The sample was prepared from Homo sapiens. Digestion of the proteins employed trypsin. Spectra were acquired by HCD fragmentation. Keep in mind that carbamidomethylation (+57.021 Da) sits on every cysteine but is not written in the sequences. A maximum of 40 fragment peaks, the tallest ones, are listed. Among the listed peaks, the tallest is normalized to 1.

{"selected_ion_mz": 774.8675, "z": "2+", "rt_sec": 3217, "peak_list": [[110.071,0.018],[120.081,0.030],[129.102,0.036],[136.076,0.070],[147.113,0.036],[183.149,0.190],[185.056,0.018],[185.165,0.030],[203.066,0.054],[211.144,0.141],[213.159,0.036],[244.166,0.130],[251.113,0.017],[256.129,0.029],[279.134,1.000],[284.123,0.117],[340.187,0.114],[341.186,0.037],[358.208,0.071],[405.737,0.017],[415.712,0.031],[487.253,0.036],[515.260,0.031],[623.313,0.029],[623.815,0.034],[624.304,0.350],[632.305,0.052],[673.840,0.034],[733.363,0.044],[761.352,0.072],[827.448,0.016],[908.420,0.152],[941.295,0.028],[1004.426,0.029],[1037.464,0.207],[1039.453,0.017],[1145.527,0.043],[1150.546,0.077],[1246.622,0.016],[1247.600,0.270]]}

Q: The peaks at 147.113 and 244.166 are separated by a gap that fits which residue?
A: The difference is 97.053, which corresponds to proline (P), residue mass 97.053.

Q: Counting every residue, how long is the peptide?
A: It contains 13 residues.

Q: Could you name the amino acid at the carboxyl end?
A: K (lysine).

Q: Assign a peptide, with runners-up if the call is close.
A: DSVPLEFECIN(deam)PK, probability 99%

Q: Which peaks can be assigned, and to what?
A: 147.113 (y1+) | 244.166 (y2+) | 632.305 (y5+) | 761.352 (y6+) | 908.420 (y7+) | 1037.464 (y8+) | 1150.546 (y9+) | 1247.600 (y10+) | 624.304 (y10++) | 673.840 (y11++) | 203.066 (b2+) | 129.102 (y1-H2O+) | 185.056 (b2-H2O+) | 284.123 (b3-H2O+) | 183.149 (PL-CO internal) | 211.144 (PL internal) | 340.187 (PLE internal) | 487.253 (PLEF internal) | 120.081 (immonium F)